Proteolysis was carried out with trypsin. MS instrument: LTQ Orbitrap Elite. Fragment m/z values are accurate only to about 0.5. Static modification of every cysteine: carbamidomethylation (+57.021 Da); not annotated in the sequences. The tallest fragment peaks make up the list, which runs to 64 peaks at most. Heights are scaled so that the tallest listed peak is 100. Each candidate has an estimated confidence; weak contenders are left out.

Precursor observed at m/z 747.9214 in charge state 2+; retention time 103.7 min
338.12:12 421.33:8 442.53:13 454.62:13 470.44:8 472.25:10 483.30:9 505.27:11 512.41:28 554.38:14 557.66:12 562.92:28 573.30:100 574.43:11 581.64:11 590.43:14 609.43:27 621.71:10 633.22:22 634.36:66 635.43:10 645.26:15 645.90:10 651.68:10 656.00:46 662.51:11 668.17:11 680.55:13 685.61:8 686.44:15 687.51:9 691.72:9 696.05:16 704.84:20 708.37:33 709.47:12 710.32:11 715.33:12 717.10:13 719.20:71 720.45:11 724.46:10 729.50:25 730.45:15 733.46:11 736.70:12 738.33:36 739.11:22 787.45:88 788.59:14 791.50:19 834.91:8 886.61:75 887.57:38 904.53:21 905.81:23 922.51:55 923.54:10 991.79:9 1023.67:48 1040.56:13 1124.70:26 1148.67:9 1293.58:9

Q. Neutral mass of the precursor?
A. Applying (m/z − 1.00728) × 2 yields 1493.828 Da.

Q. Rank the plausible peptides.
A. IAWTHVTIPESLK - secure, 99%

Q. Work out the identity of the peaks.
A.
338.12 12 ?
421.33 8 ?
442.53 13 ?
454.62 13 ?
470.44 8 ?
472.25 10 b4
483.30 9 ?
505.27 11 ?
512.41 28 y9++
554.38 14 ?
557.66 12 ?
562.92 28 y10++
573.30 100 y5
574.43 11 y5 M+1
581.64 11 ?
590.43 14 ?
609.43 27 b5
621.71 10 ?
633.22 22 ?
634.36 66 ?
635.43 10 ?
645.26 15 ?
645.90 10 ?
651.68 10 ?
656.00 46 y11++
662.51 11 ?
668.17 11 ?
680.55 13 ?
685.61 8 ?
686.44 15 y6
687.51 9 ?
691.72 9 ?
696.05 16 ?
704.84 20 ?
708.37 33 b6
709.47 12 b6 M+1
710.32 11 ?
715.33 12 ?
717.10 13 ?
719.20 71 ?
720.45 11 ?
724.46 10 ?
729.50 25 ?
730.45 15 ?
733.46 11 ?
736.70 12 ?
738.33 36 ?
739.11 22 ?
787.45 88 y7
788.59 14 y7 M+1
791.50 19 b7-H2O
834.91 8 ?
886.61 75 y8
887.57 38 y8 M+1
904.53 21 b8-H2O
905.81 23 ?
922.51 55 b8
923.54 10 b8 M+1
991.79 9 ?
1023.67 48 y9
1040.56 13 ?
1124.70 26 y10
1148.67 9 b10
1293.58 9 ?

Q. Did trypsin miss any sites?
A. It has none.

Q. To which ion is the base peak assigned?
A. At m/z 573.30: y5, corresponding to the last 5 residues (PESLK), charge 1+.

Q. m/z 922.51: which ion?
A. The annotation at m/z 922.51 is b8, which stands for the first 8 residues (IAWTHVTI), charge 1+.

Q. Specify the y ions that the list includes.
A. y5, y6, y7, y8, y9, y10 and y11.